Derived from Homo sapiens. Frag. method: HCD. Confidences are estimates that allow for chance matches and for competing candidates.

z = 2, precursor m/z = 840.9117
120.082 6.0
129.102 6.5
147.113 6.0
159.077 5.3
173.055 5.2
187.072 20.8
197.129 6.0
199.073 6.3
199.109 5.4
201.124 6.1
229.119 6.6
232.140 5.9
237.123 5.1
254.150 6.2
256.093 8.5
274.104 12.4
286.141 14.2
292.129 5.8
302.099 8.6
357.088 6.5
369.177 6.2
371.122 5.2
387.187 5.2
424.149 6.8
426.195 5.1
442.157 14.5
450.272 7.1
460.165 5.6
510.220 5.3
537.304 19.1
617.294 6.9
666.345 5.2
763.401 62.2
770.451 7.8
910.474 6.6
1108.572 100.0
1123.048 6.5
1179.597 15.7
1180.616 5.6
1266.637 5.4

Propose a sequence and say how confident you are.
LDGESAPTFPESFGVK
Probability correct: 0.99
Could also be: none

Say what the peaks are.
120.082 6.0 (imm F)
129.102 6.5 (y1-H2O)
147.113 6.0 (y1)
159.077 5.3 (SA internal)
173.055 5.2 (DG internal)
187.072 20.8 (GE internal)
197.129 6.0 (none)
199.073 6.3 (none)
199.109 5.4 (PT internal)
201.124 6.1 (a2)
229.119 6.6 (b2)
232.140 5.9 (none)
237.123 5.1 (none)
254.150 6.2 (none)
256.093 8.5 (GES-H2O internal)
274.104 12.4 (GES internal)
286.141 14.2 (b3)
292.129 5.8 (SFG internal)
302.099 8.6 (DGE internal)
357.088 6.5 (none)
369.177 6.2 (none)
371.122 5.2 (none)
387.187 5.2 (none)
424.149 6.8 (none)
426.195 5.1 (none)
442.157 14.5 (none)
450.272 7.1 (y4)
460.165 5.6 (none)
510.220 5.3 (none)
537.304 19.1 (y5)
617.294 6.9 (PESFGV internal)
666.345 5.2 (y6)
763.401 62.2 (y7)
770.451 7.8 (none)
910.474 6.6 (y8)
1108.572 100.0 (y10)
1123.048 6.5 (none)
1179.597 15.7 (y11)
1180.616 5.6 (none)
1266.637 5.4 (y12)